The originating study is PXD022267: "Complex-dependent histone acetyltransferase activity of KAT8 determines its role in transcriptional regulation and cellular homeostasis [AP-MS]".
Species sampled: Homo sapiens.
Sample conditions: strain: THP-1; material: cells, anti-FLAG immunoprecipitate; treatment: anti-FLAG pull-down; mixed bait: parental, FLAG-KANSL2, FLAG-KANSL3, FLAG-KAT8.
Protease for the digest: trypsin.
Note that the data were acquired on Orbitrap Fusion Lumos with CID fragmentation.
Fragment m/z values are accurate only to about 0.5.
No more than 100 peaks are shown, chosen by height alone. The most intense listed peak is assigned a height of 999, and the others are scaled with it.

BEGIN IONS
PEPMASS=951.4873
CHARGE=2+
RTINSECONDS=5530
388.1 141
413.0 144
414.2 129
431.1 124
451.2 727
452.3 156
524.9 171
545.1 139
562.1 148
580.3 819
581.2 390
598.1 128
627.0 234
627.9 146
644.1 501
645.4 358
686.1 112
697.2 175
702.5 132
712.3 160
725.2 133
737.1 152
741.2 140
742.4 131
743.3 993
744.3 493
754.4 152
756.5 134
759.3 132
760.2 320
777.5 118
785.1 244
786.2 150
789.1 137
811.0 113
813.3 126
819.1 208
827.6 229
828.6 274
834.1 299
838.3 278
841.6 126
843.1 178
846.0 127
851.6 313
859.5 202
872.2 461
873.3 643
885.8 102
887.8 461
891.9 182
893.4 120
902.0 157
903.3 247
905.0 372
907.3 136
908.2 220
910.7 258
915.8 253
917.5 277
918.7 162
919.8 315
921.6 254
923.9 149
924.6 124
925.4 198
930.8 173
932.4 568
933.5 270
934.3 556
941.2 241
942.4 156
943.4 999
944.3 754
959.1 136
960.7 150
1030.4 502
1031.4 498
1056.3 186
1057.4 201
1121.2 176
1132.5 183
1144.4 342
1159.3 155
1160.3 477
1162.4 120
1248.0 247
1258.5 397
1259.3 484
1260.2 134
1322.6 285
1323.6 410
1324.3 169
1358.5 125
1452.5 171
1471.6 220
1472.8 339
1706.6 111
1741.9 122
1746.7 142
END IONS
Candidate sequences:
1) [Acetyl]-STTVNVDSLAEYEK[TMTpro] (99%)
Formula: C76[13C]7H133N17[15N]2O31 | Calculated mass: 1900.9590 Da | Bonds covered: 9 of 13 | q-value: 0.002 | Protein match: 1-phosphatidylinositol 4,5-bisphosphate phosphodiesterase gamma-2 (PLCG2, P16885) | Residues: 2-15 | Species: Homo sapiens | Precursor neutral mass: 1900.960 Da | Order taken from the database: S1-V4, S8-L9
Identified fragments:
451.2 y1
580.3 y2
743.3 y3
872.2 y4
943.4 y5
1258.5 y8
1471.6 y10
431.1 b4
545.1 b5
644.1 b6
759.3 b7
1030.4 b10
1322.6 b12
925.4 y5-H2O
413.0 b4-H2O
741.2 b7-H2O
941.2 b9-H2O
452.3 y1 isotope
581.2 y2 isotope
744.3 y3 isotope
944.3 y5 isotope